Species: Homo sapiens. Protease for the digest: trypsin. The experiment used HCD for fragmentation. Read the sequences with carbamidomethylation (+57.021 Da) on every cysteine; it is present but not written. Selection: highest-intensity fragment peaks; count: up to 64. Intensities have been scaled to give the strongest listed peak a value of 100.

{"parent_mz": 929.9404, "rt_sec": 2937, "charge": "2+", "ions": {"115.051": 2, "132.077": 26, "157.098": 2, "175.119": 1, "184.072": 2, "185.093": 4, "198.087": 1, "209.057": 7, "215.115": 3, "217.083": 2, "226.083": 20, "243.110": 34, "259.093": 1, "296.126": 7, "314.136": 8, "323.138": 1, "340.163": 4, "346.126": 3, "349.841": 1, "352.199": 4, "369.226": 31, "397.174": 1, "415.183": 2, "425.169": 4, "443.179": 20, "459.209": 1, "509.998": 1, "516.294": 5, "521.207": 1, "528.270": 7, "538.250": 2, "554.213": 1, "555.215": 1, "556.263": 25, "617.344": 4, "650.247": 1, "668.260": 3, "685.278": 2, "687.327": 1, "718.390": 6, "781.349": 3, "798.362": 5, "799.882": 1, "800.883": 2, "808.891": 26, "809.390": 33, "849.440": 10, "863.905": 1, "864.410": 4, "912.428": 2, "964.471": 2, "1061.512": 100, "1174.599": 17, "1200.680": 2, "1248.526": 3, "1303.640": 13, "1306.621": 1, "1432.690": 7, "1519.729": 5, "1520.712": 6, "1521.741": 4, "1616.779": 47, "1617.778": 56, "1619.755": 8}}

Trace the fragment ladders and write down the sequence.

Converting the precursor at m/z 929.9404 (2+) to neutral mass gives 1857.866 Da.

y series, reading in from the C-terminus, initial value water plus a proton (19.018):
y1 175.119: +156.101 = R
y3 369.226: +194.107 = a gap consistent with P + P
y4 516.294: +147.068 = F
y5 617.344: +101.050 = T
y6 718.390: +101.046 = T
y7 849.440: +131.050 = M
y8 964.471: +115.031 = D
y9 1061.512: +97.041 = P
y10 1174.599: +113.087 = L/I
y11 1303.640: +129.041 = E
y12 1432.690: +129.050 = E
y13 1519.729: +87.039 = S
y14 1616.779: +97.050 = P
Remainder from the last y ion to MH+: 242.09 = a gap (could be N + Q, in either order)

Here is the b series, read from the N-terminus and starting from a proton (1.007):
b2 243.110: +242.103 = a gap (could be N + Q, in either order)
b3 340.163: +97.053 = P
b? 685.278: +345.115 = unidentified residues
b? 798.362: +113.084 = L/I

Putting the steps together: [242.103 Da]PSEELPDMTTF[194.107 Da]R. This is not a full sequence. L = Leu or Ile.

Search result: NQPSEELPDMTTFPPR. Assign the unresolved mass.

242.103 = NQ (calculated 242.102)
194.107 = PP (calculated 194.106)
The whole peptide comes to 1857.857 Da, against 1857.866 measured.

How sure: 0.99
Assigned peaks: 157.10 = internal PS-CO, 175.12 = y1, 185.09 = internal PS, 215.12 = a2, 217.08 = internal SE, 226.08 = b2-NH3, 243.11 = b2, 259.09 = internal EE, 296.13 = internal PSE-H2O, 314.14 = internal PSE, 323.14 = b3-NH3, 340.16 = b3, 346.13 = internal SEE, 352.20 = y3-NH3, 369.23 = y3, 443.18 = internal PSEE, 459.21 = internal SEEL, 516.29 = y4, 556.26 = internal PSEEL, 617.34 = y5, 668.26 = b6-NH3, 685.28 = b6, 718.39 = y6, 781.35 = b7-NH3, 798.36 = b7, 799.88 = y14-H2O^2+, 808.89 = y14^2+, 809.39 = y14^2+ iso1, 849.44 = y7, 863.91 = y15-H2O^2+, 864.41 = y15-NH3^2+, 964.47 = y8, 1061.51 = y9, 1174.60 = y10, 1303.64 = y11, 1432.69 = y12, 1519.73 = y13, 1616.78 = y14, 1617.78 = y14 iso1